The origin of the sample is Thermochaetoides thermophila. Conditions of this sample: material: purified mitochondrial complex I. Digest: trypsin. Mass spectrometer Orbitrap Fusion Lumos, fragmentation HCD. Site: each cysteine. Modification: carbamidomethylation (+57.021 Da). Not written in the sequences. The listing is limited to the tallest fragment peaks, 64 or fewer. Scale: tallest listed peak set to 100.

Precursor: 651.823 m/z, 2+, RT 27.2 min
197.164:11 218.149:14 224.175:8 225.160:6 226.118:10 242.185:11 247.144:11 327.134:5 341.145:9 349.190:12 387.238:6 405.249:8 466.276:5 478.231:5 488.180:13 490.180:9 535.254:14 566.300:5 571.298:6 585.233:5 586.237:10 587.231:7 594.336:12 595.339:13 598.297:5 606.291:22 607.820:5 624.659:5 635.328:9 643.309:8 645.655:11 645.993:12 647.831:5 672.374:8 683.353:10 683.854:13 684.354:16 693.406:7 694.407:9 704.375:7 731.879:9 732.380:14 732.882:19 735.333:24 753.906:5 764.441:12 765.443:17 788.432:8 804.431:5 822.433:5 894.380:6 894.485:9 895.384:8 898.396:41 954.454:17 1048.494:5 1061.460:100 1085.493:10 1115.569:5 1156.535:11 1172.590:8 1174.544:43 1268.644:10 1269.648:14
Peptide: KLYYEAGEMAK (almost certain, 99%)
PTMs: none; Molecular formula: C59H91N13O18S; Monoisotopic mass: 1301.6326 Da; Backbone bonds with an ion: 10 of 10; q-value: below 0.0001; Protein: Dihydrolipoamide acetyltransferase component of pyruvate dehydrogenase complex (CTHT_0009610, G0S0D3); Residues: 109-119; Organism: Chaetomium thermophilum; Measured neutral mass: 1301.631 Da; Order not shown by the fragments: none
Ions assigned: 218.15 = y2+ +AK, 349.19 = y3+ +M, 478.23 = y4+ +E, 535.25 = y5+ +G, 606.29 = y6+ +A, 735.33 = y7+ +E, 898.40 = y8+ +Y, 1061.46 = y9+ +Y, 1174.54 = y10+ +L, 242.19 = b2+ +KL, 405.25 = b3+ +Y, 954.45 = b8+, 1085.49 = b9+ +M, 1156.54 = b10+ +A, 224.18 = b2-H2O+, 225.16 = b2-NH3+, 387.24 = b3-H2O+, 643.31 = prec-NH3++, 327.13 = YY internal
Likely also present: PQDM(ox)PPPGGYEAVQYKR (3+, m/z 650.31): 226.12 = b2+, 341.15 = b3+, 466.28 = y3+, 488.18 = b4+, 585.23 = b5+, 594.34 = y4+, 693.41 = y5+, 764.44 = y6+